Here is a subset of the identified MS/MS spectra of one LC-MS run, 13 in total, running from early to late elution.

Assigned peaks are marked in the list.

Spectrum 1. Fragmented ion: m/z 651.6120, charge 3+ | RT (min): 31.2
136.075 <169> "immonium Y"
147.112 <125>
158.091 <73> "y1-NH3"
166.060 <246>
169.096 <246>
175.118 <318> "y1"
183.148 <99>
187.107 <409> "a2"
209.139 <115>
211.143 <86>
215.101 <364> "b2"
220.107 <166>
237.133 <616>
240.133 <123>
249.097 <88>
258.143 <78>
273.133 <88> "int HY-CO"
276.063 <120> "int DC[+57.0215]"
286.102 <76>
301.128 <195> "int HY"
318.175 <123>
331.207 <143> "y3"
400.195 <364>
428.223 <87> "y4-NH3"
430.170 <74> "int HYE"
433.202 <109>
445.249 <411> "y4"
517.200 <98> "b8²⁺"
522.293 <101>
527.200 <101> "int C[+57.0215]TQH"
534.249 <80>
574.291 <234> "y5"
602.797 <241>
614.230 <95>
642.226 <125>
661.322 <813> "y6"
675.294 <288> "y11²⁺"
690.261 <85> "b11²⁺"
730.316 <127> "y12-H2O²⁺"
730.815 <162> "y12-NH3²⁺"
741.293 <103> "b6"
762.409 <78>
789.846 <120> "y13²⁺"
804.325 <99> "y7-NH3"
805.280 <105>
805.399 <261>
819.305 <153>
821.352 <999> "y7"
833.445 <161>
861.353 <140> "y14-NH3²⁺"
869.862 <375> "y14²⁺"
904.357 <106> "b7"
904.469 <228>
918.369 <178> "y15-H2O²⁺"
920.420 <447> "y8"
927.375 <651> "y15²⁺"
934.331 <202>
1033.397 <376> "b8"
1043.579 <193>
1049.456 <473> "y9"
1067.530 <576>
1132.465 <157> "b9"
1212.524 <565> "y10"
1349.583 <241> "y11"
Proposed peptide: VDC[+57.0215]TQHYEVC[+57.0215]SENGVR
Probability correct: 99%
Competing matches: none in contention
Modifications: carbamidomethylation on C3 and carbamidomethylation on C10
Chemical formula: C78H121N25O30S2
Precursor mass error: -0.6 ppm
Organism: Sparus aurata
Order not shown by the fragments: T4-Q5, G14-V15

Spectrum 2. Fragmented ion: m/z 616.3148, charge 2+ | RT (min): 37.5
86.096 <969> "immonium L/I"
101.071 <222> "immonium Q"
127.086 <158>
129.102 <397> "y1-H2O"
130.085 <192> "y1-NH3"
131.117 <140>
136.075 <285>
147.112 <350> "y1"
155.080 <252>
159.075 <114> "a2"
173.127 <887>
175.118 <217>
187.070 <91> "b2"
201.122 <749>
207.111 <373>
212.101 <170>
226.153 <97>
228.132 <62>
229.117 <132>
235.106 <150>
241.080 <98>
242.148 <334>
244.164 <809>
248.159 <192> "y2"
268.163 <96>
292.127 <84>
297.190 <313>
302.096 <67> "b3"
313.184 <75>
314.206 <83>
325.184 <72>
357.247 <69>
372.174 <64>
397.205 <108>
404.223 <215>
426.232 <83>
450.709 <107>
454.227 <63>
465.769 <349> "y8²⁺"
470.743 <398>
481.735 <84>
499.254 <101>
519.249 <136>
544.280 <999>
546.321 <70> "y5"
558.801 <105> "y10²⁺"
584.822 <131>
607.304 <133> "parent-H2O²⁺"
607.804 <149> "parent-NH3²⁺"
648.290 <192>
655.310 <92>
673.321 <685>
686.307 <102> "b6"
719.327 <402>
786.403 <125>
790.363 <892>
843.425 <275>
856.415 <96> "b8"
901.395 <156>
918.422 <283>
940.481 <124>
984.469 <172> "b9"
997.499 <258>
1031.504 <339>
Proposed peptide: DADLRDLGQTK
Probability correct: 99%
Competing matches: none in contention
Modifications: none
Chemical formula: C50H86N16O20
Precursor mass error: -4.4 ppm
Organism: Sparus aurata
Order not shown by the fragments: L4-D6, L7-G8

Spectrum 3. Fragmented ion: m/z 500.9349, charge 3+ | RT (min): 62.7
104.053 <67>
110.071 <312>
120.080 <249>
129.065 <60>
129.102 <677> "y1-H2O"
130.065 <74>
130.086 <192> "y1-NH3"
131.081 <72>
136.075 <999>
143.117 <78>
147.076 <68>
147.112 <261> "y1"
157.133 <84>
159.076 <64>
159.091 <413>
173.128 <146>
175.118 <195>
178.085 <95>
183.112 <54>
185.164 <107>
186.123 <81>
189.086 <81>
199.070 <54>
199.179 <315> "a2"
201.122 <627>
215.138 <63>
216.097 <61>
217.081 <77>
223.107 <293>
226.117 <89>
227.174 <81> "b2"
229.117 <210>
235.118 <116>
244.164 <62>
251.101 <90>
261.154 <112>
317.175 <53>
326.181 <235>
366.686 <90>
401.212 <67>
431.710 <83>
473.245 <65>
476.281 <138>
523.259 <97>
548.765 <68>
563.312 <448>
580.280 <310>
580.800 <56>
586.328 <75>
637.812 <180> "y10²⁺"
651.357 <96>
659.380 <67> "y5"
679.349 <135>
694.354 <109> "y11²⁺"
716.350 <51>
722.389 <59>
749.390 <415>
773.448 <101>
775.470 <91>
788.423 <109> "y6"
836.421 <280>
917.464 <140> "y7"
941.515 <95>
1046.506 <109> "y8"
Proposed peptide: ILDLEEENERLK
Probability correct: 90%
Competing matches: none in contention
Modifications: none
Chemical formula: C64H109N17O24
Precursor mass error: -0.2 ppm
Organism: Sparus aurata
Order not shown by the fragments: D3-L4, N8-L11

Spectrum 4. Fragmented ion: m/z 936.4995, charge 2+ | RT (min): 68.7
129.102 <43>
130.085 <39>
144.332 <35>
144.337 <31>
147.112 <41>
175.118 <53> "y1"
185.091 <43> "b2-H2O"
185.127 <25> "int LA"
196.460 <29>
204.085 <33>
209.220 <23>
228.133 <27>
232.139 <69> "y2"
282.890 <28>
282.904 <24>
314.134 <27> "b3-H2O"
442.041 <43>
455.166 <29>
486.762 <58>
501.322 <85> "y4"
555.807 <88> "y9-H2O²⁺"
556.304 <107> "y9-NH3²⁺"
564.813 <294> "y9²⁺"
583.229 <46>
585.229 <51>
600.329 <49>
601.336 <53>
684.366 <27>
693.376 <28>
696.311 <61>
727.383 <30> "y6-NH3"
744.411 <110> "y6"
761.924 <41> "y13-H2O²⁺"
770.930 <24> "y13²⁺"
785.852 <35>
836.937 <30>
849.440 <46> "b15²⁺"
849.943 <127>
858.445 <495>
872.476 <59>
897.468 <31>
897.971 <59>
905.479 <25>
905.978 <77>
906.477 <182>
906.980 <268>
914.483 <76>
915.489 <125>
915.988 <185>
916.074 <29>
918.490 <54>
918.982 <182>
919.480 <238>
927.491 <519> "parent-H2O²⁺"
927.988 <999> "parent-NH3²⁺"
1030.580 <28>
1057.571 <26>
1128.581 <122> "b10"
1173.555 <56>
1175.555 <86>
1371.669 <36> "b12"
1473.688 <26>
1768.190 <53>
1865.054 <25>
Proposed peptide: TTELAIDIRDNELRGR
Probability correct: 90%
Competing matches: none in contention
Modifications: none
Chemical formula: C77H134N26O28
Precursor mass error: -0.9 ppm
Organism: Sparus aurata
Order not shown by the fragments: T1-E3, L4-D7, I8-D10, N11-E12, L13-R14

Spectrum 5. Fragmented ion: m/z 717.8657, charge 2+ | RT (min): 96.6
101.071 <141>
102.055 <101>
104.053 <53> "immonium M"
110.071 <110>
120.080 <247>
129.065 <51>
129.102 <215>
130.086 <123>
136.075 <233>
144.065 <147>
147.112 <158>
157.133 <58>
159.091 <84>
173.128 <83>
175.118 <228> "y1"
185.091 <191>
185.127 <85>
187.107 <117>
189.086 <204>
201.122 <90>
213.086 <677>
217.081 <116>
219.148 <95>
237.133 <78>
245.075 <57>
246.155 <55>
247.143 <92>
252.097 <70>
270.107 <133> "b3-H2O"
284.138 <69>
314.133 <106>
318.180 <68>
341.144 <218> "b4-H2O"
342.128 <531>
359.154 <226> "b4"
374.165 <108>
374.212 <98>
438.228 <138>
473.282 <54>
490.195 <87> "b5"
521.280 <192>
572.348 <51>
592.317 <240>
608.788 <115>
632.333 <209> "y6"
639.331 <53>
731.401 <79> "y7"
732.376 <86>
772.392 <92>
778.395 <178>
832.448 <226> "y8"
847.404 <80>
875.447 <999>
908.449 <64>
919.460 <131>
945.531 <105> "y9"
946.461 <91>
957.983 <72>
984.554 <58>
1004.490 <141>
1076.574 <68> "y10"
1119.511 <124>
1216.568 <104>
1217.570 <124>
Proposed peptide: [+42.0106]-ASSAMITVPTTASR
Probability correct: 90%
Competing matches: none in contention
Modifications: acetylation on the N-terminus
Chemical formula: C59H103N17O22S
Precursor mass error: -1.1 ppm
Organism: Sparus aurata
Order not shown by the fragments: A1-A4, P9-S13
Probable second peptide in the scan: DTPDEPWAFQAR (2+), giving 217.081 b2; 246.155 y2; 314.133 b3; 374.212 y3; 521.280 y4; 592.317 y5; 778.395 y6; 875.447 y7; 1004.490 y8; 1119.511 y9; 1216.568 y10

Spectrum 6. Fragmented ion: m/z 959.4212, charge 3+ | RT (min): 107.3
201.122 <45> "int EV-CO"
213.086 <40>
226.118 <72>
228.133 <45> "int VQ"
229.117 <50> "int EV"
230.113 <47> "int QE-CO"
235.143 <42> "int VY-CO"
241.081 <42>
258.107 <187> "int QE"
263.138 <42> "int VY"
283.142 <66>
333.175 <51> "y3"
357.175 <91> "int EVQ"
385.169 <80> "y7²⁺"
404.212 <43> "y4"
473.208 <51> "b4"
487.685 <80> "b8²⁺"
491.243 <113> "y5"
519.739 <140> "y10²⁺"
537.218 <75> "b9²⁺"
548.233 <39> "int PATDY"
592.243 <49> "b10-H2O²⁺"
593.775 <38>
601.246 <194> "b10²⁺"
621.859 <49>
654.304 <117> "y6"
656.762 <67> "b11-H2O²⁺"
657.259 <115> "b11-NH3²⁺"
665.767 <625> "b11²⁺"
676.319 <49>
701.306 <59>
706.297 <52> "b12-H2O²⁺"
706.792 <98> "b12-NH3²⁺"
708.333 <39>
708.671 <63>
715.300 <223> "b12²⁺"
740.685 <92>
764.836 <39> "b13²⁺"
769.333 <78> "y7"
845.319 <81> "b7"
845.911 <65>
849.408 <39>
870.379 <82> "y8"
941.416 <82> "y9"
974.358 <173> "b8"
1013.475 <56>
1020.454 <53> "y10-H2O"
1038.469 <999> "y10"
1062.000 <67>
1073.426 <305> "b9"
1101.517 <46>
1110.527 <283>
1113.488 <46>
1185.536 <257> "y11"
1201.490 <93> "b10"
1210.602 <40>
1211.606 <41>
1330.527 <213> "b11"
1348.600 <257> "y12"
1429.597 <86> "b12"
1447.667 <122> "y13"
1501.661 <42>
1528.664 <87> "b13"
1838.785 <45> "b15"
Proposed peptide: NSDRPC[+57.0215]DEVQEVVYFPATDYSAGEK
Probability correct: 90%
Competing matches: none in contention
Modifications: carbamidomethylation on C6
Chemical formula: C123H182N32O46S
Precursor mass error: -6.6 ppm
Organism: Sparus aurata
Order not shown by the fragments: N1-R4, P5-D7, G23-K25

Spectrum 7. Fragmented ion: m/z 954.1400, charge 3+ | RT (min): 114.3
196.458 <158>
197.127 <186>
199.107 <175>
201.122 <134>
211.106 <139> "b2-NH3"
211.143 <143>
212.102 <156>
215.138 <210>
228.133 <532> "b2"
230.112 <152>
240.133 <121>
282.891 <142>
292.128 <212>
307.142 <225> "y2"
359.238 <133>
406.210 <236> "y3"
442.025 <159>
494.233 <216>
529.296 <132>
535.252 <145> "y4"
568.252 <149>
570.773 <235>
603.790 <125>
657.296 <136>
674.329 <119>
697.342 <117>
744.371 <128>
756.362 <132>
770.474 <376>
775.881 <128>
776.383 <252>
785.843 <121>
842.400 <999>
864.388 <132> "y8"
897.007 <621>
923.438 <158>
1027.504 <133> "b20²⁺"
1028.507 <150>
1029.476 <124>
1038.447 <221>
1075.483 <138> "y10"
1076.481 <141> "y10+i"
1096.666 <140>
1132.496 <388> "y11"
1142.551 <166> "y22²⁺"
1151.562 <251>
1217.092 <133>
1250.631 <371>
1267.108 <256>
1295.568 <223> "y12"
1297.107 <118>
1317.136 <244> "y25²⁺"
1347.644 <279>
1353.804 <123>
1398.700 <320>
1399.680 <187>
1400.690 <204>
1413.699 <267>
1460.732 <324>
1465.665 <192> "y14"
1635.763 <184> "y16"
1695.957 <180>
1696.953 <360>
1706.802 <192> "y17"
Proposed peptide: VQTTFTEPLHAGLGLYGPNGNSAEVC[+57.0215]K
Probability correct: 99%
Competing matches: none in contention
Modifications: carbamidomethylation on C26
Chemical formula: C125H194N34O41S
Precursor mass error: +4.2 ppm
Organism: Sparus aurata
Order not shown by the fragments: V1-Q2, T3-F5, T6-H10, G12-L13, G14-L15, P18-N19, N21-A23, C26-K27

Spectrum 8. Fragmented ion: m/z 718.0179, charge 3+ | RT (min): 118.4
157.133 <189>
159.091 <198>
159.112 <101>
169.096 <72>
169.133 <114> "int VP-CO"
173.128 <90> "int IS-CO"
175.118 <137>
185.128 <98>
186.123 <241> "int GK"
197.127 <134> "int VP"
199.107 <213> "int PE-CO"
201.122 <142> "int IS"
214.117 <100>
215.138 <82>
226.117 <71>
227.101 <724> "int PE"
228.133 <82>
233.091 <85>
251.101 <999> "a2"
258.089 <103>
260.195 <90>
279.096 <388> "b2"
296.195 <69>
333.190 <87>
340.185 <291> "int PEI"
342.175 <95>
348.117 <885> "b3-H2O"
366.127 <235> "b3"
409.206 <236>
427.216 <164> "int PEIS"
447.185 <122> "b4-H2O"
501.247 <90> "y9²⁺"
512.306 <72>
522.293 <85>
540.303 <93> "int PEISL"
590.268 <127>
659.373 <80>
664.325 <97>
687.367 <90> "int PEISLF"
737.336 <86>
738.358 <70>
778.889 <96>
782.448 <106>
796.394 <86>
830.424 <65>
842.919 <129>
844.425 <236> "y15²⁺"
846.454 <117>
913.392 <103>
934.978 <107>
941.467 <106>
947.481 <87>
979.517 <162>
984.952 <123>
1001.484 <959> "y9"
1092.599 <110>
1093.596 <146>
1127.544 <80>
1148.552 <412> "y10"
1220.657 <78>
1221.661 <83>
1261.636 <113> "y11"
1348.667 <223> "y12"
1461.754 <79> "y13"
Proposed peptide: DYSVPEISLFPEENAEGKK
Probability correct: 90%
Competing matches: none in contention
Modifications: none
Chemical formula: C96H146N22O34
Precursor mass error: -2.5 ppm
Organism: Sparus aurata
Order not shown by the fragments: D1-Y2, P5-E6, P11-K19

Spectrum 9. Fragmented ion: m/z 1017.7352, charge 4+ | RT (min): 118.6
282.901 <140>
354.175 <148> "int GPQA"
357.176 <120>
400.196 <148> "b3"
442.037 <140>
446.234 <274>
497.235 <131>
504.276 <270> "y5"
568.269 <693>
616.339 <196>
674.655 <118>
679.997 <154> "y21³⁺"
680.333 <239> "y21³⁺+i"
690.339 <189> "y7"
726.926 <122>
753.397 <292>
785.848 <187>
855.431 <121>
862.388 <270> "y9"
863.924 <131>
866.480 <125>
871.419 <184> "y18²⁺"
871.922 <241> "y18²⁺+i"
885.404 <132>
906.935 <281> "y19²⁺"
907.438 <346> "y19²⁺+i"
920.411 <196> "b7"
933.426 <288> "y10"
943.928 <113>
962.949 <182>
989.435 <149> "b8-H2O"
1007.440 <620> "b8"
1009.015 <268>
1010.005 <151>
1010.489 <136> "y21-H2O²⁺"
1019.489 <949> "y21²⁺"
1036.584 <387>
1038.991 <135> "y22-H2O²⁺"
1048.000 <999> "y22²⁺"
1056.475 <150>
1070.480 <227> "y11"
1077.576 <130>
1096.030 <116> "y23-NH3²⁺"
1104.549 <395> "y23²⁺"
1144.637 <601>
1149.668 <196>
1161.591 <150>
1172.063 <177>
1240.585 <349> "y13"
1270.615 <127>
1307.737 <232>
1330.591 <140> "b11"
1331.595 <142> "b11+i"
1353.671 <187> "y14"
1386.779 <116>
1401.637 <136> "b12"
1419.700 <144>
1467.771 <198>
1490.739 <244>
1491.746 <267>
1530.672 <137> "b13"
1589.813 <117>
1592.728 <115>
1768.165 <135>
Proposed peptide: YVHYEIDSPPEAEGC[+57.0215]LLGPQAGTTELGLHAGDADSNVGK
Probability correct: 90%
Competing matches: none in contention
Modifications: carbamidomethylation on C15
Chemical formula: C175H267N47O63S
Precursor mass error: +6.4 ppm
Organism: Sparus aurata
Order not shown by the fragments: Y1-H3, Y4-D7, P9-E11, G14-L16, P19-Q20, G22-E25, G27-L28, G31-D32, A33-D34, S35-K39

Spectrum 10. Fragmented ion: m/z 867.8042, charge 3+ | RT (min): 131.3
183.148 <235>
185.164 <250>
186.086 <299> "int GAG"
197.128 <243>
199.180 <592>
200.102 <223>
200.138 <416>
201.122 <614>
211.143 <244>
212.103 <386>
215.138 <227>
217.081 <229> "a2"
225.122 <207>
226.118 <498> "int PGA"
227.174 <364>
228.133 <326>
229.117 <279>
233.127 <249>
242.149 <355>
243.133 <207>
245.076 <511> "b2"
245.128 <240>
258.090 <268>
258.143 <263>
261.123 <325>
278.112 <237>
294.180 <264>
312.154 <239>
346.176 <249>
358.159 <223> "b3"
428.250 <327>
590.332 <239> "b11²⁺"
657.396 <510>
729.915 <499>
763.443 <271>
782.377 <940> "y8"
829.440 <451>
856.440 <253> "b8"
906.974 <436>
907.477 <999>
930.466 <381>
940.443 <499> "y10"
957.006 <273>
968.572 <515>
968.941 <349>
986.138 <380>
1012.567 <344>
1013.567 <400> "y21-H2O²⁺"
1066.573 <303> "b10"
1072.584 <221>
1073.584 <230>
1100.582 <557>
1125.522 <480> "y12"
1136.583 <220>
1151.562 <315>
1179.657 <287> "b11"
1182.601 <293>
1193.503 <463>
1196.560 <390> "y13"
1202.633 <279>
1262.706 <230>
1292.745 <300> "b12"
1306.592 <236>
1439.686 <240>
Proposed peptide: EDIEAGKLPLLLIANAGTPGAGHTDK
Probability correct: 90%
Competing matches: none in contention
Modifications: none
Chemical formula: C114H189N31O38
Precursor mass error: +3.8 ppm
Organism: Sparus aurata
Order not shown by the fragments: E1-D2, E4-L8, P9-L10, N15-A16, G17-T18, P19-K26

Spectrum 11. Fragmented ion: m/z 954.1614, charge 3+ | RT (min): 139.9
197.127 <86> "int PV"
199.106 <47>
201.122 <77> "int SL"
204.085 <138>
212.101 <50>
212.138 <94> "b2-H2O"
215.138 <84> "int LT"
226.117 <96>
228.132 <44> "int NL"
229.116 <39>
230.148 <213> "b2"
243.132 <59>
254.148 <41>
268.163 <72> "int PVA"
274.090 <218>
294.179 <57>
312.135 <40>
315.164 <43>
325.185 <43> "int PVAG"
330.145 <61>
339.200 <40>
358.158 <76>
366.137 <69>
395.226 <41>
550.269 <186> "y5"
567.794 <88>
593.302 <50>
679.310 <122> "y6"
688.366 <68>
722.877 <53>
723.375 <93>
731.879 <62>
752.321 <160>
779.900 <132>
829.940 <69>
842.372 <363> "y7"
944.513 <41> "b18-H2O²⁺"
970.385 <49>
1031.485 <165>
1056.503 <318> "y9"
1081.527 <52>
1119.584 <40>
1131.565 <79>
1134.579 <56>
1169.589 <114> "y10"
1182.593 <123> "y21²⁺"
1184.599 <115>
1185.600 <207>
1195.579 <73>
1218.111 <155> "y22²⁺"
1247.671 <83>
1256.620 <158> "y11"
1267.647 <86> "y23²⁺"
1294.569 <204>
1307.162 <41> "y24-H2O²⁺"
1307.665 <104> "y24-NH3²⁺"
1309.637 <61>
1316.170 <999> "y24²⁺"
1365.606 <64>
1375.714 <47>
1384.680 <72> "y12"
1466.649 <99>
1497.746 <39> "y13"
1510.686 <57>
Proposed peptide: TKPVAGNLRPEEALQSLTIYEGNFGR
Probability correct: 90%
Competing matches: none in contention
Modifications: none
Chemical formula: C126H202N36O40
Precursor mass error: -8.9 ppm
Organism: Sparus aurata
Order not shown by the fragments: T1-K2, G6-A13, T18-I19, G22-R26

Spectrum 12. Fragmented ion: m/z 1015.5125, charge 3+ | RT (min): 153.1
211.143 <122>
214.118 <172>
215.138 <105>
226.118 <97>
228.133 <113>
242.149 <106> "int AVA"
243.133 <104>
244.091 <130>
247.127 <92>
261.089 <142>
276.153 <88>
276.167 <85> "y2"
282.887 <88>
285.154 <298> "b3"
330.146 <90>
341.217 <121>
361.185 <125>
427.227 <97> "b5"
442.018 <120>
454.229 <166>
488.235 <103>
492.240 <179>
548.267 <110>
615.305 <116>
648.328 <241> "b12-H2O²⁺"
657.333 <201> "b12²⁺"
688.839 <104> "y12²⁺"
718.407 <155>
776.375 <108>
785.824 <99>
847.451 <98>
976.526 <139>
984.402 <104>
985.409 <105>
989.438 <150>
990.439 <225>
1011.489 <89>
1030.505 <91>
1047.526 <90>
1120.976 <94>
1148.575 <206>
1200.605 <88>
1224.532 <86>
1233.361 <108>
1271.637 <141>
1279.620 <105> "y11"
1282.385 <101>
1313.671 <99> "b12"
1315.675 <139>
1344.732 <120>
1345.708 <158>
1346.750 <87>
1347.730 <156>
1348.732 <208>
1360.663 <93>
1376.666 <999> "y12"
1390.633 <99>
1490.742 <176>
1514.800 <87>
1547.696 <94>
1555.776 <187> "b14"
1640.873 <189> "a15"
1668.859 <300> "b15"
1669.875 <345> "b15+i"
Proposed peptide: NAVAAC[+57.0215]QIIRDTLELPM[+15.9949]TAEELLAETR
Probability correct: 90%
Competing matches: none in contention
Modifications: carbamidomethylation on C6 and oxidation on M17
Chemical formula: C128H218N36O45S2
Precursor mass error: -5.3 ppm
Organism: Sparus aurata
Order not shown by the fragments: N1-V3, C6-T12, L13-E14, M17-E25, T26-R27

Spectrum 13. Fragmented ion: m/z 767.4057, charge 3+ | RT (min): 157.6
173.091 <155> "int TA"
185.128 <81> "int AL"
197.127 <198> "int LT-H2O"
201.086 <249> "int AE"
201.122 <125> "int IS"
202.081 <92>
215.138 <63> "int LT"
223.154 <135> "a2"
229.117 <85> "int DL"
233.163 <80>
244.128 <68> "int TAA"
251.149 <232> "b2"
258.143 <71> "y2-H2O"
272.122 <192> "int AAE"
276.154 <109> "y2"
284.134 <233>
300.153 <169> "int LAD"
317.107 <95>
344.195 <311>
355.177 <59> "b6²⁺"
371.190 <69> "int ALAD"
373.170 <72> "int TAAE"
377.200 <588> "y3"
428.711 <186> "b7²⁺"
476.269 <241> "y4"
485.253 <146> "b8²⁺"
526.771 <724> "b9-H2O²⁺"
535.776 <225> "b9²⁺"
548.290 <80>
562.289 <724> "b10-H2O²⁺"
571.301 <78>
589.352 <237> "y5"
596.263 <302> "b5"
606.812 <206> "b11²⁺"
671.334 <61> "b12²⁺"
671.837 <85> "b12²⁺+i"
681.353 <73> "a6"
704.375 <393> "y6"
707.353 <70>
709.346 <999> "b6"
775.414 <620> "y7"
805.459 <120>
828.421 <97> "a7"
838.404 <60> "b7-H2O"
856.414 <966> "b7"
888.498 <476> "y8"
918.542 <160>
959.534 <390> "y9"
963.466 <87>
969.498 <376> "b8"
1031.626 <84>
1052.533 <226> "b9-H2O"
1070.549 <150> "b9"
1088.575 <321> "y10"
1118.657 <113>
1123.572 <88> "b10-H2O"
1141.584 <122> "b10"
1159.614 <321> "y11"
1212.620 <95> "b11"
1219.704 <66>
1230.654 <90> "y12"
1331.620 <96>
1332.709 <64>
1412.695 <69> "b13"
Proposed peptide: HISEEIFLTAAEALADLVTEK
Probability correct: 99%
Competing matches: none in contention
Modifications: none
Chemical formula: C103H166N24O35
Precursor mass error: +0.2 ppm
Organism: Sparus aurata
Order not shown by the fragments: H1-I2, S3-E5, E20-K21

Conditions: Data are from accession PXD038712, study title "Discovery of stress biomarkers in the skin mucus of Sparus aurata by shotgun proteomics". The sample analysed here came from Sparus aurata. Recorded for this sample: material: skin mucus; treatment: hypoxia. Proteins were cut into peptides with trypsin. The peptides were measured on Q Exactive.